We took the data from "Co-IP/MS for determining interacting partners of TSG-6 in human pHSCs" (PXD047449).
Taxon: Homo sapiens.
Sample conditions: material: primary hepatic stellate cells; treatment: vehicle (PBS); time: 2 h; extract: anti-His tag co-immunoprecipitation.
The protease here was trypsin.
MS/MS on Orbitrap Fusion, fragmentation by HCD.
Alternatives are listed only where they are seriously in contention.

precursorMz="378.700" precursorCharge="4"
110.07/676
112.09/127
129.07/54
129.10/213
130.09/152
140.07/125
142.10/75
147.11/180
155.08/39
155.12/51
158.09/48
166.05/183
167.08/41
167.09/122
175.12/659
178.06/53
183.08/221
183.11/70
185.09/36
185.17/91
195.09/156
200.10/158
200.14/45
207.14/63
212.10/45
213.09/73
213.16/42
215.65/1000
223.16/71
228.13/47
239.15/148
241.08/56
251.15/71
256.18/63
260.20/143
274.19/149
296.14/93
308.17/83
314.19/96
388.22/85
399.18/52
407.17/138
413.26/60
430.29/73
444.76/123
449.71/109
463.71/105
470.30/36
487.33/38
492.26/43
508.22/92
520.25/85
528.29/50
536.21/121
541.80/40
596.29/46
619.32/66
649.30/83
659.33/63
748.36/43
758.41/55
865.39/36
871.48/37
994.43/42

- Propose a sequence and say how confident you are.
  AQETGHLVMDVRR (very high, 99%)

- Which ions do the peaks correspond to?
  H immonium	110.07
R-NH3 immonium	112.09
y1-NH3	158.09
y1	175.12
b2-NH3	183.08
internal LV-CO	185.17
b2	200.10
y3-NH3²⁺	207.14
internal LV	213.16
y3²⁺	215.65
internal HL-CO	223.16
internal HL	251.15
internal VR	256.18
internal TGH	296.14
internal GHL	308.17
y2-NH3	314.19
y6²⁺	388.22
y3-NH3	413.26
y3	430.29
y7²⁺	444.76
y4-NH3	528.29
y9²⁺	541.80
y5-NH3	659.33
y7-NH3	871.48